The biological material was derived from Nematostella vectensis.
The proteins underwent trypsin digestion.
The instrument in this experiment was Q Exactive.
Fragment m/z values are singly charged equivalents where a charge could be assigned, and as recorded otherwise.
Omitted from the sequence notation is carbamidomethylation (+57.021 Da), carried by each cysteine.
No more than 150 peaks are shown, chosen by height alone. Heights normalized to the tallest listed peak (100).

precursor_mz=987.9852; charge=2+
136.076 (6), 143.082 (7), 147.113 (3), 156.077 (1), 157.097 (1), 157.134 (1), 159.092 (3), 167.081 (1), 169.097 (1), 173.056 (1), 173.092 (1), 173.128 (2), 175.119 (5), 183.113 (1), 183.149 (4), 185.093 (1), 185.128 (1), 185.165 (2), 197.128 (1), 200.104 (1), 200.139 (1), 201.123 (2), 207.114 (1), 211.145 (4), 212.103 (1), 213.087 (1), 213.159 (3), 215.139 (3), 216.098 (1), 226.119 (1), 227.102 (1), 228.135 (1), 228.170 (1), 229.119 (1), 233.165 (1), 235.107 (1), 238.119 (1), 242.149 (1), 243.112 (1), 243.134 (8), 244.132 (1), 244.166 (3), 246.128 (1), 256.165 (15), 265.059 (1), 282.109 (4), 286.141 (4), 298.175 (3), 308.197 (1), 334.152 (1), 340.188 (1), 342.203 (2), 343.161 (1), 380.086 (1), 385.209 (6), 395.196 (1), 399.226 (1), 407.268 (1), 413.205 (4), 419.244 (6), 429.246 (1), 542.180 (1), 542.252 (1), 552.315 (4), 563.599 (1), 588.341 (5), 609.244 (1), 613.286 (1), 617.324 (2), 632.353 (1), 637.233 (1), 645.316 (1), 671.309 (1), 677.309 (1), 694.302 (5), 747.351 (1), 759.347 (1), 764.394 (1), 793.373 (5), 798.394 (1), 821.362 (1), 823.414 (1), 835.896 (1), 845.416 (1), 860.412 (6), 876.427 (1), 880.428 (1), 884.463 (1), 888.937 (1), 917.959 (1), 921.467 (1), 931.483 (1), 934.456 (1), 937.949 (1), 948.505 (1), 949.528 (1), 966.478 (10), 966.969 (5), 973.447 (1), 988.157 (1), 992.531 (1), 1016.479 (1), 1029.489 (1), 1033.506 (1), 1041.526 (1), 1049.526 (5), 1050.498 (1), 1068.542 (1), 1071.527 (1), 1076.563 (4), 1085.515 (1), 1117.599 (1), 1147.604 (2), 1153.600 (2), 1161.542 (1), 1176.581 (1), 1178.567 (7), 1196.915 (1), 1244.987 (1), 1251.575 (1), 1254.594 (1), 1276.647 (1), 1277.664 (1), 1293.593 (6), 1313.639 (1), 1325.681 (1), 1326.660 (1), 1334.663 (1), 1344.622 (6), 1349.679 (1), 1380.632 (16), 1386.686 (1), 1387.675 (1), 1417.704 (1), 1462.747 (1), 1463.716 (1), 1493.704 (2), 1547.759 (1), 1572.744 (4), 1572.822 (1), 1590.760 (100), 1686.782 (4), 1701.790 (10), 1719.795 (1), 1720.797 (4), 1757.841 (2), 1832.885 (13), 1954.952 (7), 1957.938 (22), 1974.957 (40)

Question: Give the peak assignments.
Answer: 175.119 y1; 419.244 y3; 694.302 y5; 793.373 y6; 921.467 y7; 1049.526 y9; 1178.567 y10; 1293.593 y11; 1380.632 y12; 1493.704 y13; 747.351 y13++; 1590.760 y14; 1719.795 y15; 860.412 y15++; 1832.885 y16; 143.082 b1; 256.165 b2; 385.209 b3; 1161.542 y10-NH3; 1572.744 y14-H2O; 1701.790 y15-H2O; 228.170 a2; 1974.957 parent; 173.128 internal LS-CO; 183.113 internal LS-H2O; 183.149 internal PL-CO; 201.123 internal LS; 211.145 internal PL; 215.139 internal LE-CO; 227.102 internal EP; 243.134 internal LE; 298.175 internal PLS; 340.188 internal LEP; 413.205 internal PLSD; 613.286 internal PLSDEA

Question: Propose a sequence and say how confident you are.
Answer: (carb)-VLEPLSDEAGKVCDMLR
Certainty: high